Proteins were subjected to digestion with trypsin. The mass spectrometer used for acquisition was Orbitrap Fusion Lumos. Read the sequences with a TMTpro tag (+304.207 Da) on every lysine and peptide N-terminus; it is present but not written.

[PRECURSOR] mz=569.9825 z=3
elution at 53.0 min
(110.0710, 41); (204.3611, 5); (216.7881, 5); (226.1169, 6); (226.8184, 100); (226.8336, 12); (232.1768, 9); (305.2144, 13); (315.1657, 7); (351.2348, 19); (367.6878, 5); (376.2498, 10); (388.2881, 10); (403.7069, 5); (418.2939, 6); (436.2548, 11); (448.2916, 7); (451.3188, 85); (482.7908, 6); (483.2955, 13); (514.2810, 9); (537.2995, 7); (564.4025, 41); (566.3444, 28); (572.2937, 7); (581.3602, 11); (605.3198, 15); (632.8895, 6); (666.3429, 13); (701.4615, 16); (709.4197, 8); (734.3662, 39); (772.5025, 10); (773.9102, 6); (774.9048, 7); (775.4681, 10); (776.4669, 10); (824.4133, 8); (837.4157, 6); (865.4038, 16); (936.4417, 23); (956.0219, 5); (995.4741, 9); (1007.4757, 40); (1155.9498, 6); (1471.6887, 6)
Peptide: NADEMAAHLK 98%
Mods: only the fixed ones; Bond coverage: 7 of 9; Measured neutral mass: 1706.926 Da
Labelled peaks:
- 110.07: immonium H
- 305.21: cleaved tag
- 351.23: y3++
- 451.32: y1
- 564.40: y2
- 605.32: b3
- 701.46: y3
- 734.37: b4
- 772.50: y4
- 865.40: b5
- 936.44: b6
- 1007.48: b7